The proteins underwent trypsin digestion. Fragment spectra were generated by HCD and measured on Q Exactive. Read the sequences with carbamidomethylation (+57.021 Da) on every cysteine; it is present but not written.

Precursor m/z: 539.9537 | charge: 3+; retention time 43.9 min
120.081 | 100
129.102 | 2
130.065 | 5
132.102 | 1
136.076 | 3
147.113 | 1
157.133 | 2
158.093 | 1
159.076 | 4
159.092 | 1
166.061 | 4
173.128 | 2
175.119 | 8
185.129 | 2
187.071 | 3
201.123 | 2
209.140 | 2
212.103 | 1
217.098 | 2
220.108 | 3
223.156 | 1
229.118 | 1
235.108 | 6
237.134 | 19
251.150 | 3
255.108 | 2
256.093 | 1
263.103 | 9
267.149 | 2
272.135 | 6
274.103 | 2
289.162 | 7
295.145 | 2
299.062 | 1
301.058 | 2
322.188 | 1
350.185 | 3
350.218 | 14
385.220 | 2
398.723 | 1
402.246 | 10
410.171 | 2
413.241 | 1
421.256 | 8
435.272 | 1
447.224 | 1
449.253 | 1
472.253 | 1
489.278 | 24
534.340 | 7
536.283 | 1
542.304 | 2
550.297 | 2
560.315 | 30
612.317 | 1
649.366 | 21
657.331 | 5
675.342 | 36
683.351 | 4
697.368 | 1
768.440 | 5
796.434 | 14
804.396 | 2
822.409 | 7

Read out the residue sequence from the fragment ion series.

Given a precursor m/z of 539.9537 and a charge of 3+, the neutral mass equals 1616.839 Da.

y series, read from the C-terminus, starting from water plus a proton (19.018):
y1 175.119: +156.101 = R
y2 289.162: +114.043 = N
y3 402.246: +113.084 = L/I
y4 489.278: +87.032 = S
y5 560.315: +71.037 = A
y6 675.342: +115.027 = D
y7 822.409: +147.067 = F
Difference between MH+ and the last y ion: 795.44 = a gap of unknown composition

b ions in order from the N-terminus, measured from a proton (1.007):
b2 237.134: +236.127 = perhaps H + V (order unknown)
b3 350.218: +113.084 = L/I
b4 421.256: +71.038 = A
b5 534.340: +113.084 = L/I
b6 649.366: +115.026 = D
b7 796.434: +147.068 = F

These steps get as far as <gap 236.127>LALDFFDASLNR, leaving the gaps open. Mass does not tell L from I, so L stands for either.

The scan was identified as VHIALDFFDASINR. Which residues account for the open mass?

- VH: calculated 236.127, observed 236.127
Peptide mass: 1616.831 Da (calculated).

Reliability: 99%
Assignments:
120.081 imm(F)
157.133 IA-CO internal
158.093 y1-NH3
159.076 AS internal
173.128 SI-CO internal
175.119 y1
185.129 IA internal
187.071 DA internal
201.123 SI internal
209.140 a2
223.156 HI-CO internal
229.118 LD internal
235.108 DF-CO internal
237.134 b2
251.150 HI internal
256.093 DAS-H2O internal
263.103 DF internal
267.149 FF-CO internal
272.135 y2-NH3
274.103 DAS internal
289.162 y2
295.145 FF internal
322.188 HIA internal
350.218 b3
385.220 y3-NH3
398.723 b7 2+
402.246 y3
410.171 DFF internal
413.241 IALD internal
421.256 b4
435.272 HIAL internal
447.224 ALDF internal
472.253 b8 2+
489.278 y4
534.340 b5
542.304 y5-H2O
560.315 y5
649.366 b6
657.331 y6-H2O
675.342 y6
768.440 a7
796.434 b7
804.396 y7-H2O
822.409 y7